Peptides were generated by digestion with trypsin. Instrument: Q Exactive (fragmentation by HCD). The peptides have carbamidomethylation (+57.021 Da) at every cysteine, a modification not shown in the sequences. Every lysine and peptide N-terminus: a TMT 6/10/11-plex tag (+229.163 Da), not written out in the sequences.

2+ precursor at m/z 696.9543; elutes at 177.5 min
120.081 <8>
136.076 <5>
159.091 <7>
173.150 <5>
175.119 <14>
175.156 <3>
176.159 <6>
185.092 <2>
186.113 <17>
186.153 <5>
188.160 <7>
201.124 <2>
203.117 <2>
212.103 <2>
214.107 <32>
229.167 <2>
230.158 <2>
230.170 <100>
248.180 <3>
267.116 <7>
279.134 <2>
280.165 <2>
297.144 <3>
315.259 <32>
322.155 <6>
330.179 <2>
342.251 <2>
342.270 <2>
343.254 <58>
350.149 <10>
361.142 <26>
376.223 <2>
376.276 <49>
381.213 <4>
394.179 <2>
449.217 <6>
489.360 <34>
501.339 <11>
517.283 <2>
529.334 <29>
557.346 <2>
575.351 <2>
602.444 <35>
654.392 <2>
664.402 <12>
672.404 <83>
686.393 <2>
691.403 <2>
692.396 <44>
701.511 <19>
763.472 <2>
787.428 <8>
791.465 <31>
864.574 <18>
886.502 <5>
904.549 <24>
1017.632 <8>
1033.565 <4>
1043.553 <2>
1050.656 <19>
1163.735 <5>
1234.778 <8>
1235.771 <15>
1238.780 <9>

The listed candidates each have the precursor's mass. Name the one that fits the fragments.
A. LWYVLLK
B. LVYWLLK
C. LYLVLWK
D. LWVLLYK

Option A. b and y ions matched to peaks: 12 for A, 8 for B, 4 for C and 6 for D.

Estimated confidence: 0.99
Marked peaks:
| m/z | ion |
|---|---|
| 376.276 | y1 |
| 489.360 | y2 |
| 602.444 | y3 |
| 701.511 | y4 |
| 864.574 | y5 |
| 1050.656 | y6 |
| 343.254 | b1 |
| 529.334 | b2 |
| 692.396 | b3 |
| 791.465 | b4 |
| 904.549 | b5 |
| 1017.632 | b6 |
| 315.259 | a1 |
| 501.339 | a2 |
| 664.402 | a3 |
| 763.472 | a4 |
| 322.155 | internal WY-CO |
| 350.149 | internal WY |
| 376.223 | internal YVL |
| 449.217 | internal WYV |
| 136.076 | imm. Y |
| 159.091 | imm. W |
| 230.170 | tag ion |